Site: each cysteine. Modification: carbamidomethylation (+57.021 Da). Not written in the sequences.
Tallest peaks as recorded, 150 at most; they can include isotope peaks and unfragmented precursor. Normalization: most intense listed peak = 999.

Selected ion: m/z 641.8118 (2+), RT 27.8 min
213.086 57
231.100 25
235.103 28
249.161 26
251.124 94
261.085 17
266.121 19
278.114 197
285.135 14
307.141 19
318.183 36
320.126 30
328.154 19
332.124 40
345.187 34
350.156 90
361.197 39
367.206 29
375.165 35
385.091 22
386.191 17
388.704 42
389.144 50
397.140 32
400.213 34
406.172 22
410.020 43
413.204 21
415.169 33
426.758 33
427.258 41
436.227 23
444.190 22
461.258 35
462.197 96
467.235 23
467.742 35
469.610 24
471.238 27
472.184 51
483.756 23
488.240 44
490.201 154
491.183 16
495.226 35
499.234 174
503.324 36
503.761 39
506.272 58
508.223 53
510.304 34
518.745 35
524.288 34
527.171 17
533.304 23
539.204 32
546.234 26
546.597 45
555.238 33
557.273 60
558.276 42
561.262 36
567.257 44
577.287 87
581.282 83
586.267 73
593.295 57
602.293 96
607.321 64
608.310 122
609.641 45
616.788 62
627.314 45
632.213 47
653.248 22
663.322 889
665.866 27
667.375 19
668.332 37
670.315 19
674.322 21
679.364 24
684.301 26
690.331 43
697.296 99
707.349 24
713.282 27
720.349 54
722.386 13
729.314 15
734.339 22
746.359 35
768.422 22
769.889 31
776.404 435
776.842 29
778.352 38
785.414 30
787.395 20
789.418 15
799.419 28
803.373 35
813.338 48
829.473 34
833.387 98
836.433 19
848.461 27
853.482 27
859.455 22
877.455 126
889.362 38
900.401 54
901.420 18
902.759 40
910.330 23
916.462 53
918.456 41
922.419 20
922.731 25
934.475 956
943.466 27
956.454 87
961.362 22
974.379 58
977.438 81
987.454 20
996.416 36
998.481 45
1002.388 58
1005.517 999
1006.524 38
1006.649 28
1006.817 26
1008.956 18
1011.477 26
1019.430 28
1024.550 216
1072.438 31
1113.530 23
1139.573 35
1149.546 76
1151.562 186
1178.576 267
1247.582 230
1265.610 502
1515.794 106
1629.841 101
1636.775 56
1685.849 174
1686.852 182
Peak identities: y2 +WR 361.197 | y5 +SSQ 663.322 | y6 +I 776.404 | y6++ 388.704 | y7 +T 877.455 | y8 +G 934.475 | y8++ 467.742 | y9 +A 1005.517 | b2 +NY 278.114 | b4 +AG 406.172 | y4-H2O 558.276 | y8-H2O 916.462 | b2-NH3 261.085 | b3-NH3 332.124 | b4-NH3 389.144 | b6-H2O 602.293 | y9 13C 1006.524
Assignment: NYAGTISSQWR
Certainty: secure, 99%
Modifications: none
Explained intensity: 37%
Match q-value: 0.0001
Protein match: SusC-like TonB-dependent receptor (Fjoh_3802, A5FDB2)
Neutral mass: 1281.609 Da

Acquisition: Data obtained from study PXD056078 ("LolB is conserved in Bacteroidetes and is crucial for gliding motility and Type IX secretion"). The origin of the sample is Flavobacterium johnsoniae. Proteins were digested with trypsin. The data come from timsTOF Pro.